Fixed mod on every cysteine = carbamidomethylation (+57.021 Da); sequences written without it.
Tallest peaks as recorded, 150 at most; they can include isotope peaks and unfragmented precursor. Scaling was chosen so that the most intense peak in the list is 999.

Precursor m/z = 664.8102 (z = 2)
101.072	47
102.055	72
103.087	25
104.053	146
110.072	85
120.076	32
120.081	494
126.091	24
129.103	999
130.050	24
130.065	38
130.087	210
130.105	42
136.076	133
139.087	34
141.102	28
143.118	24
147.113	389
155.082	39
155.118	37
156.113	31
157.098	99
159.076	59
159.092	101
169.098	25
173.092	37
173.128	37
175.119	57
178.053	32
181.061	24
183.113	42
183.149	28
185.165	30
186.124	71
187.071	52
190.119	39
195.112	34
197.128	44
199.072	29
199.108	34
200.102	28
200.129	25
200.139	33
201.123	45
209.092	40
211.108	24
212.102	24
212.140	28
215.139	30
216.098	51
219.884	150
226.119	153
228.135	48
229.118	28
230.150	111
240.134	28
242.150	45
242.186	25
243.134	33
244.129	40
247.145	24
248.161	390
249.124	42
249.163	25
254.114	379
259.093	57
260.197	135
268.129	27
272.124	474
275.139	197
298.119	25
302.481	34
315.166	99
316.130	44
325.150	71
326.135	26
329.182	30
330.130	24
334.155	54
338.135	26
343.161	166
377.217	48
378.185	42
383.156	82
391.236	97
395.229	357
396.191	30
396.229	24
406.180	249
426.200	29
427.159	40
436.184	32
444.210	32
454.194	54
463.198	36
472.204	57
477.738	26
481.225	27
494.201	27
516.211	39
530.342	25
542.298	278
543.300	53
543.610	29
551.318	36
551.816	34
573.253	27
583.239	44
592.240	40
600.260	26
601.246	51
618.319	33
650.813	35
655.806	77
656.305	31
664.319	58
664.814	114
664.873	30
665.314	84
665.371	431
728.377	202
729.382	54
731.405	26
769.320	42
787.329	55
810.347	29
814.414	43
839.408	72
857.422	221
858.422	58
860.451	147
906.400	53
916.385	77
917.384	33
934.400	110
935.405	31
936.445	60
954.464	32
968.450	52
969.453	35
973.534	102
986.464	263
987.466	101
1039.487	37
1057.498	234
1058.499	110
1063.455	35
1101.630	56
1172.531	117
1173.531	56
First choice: (fo)-KDAEEWFFTK
Match probability: 90%
Not ruled out: -
Calculated monoisotopic mass: 1327.6085 Da
Precursor error: -2.0 ppm
Cleavages seen: 9 of 9
Taxon: Homo sapiens
Measured neutral mass: 1327.606 Da
Peak identities:
129.103: a1
120.081: imm(F)
272.124: b2
248.161: y2
147.113: y1
254.114: b2-H2O
395.229: y3
542.298: y4
986.464: y7
1057.498: y8
857.422: y6
130.087: y1-NH3
728.377: y5
343.161: b3
1172.531: y9
664.814: precursor 2+
230.150: y2-H2O
1058.499: y8 isotope
934.400: b7
159.092: imm(W)
987.466: y7 isotope
315.166: a3
157.098: b1
665.314: precursor 2+ isotope
655.806: precursor-H2O 2+
916.385: b7-H2O
839.408: y6-H2O
102.055: imm(E)
325.150: b3-H2O
159.076: int DA-CO
858.422: y6 isotope
472.204: b4
259.093: int EE
1173.531: y9 isotope
787.329: b6
454.194: b4-H2O
729.382: y5 isotope
334.155: int WF
543.300: y4 isotope
906.400: a7
968.450: y7-H2O
187.071: int DA
601.246: b5
377.217: y3-H2O
316.130: int EW
583.239: b5-H2O
378.185: int FFT-H2O
769.320: b6-H2O
249.124: int FT
592.240: int EEWF
244.129: a2
516.211: int AEEW
1039.487: y8-H2O
463.198: int EWF
1063.455: b8-H2O
969.453: y7-H2O isotope
917.384: b7-H2O isotope
444.210: a4
656.305: precursor-H2O 2+ isotope
935.405: b7 isotope
396.191: int FFT
573.253: a5
481.225: int WFF
326.135: b3-NH3
298.119: int EW-H2O
249.163: y2 isotope
396.229: y3 isotope
330.130: int AEE

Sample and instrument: The analysed material came from Homo sapiens. The sample: material: skin epidermis. The proteins had been digested by trypsin. MS/MS on Q Exactive, fragmentation by HCD.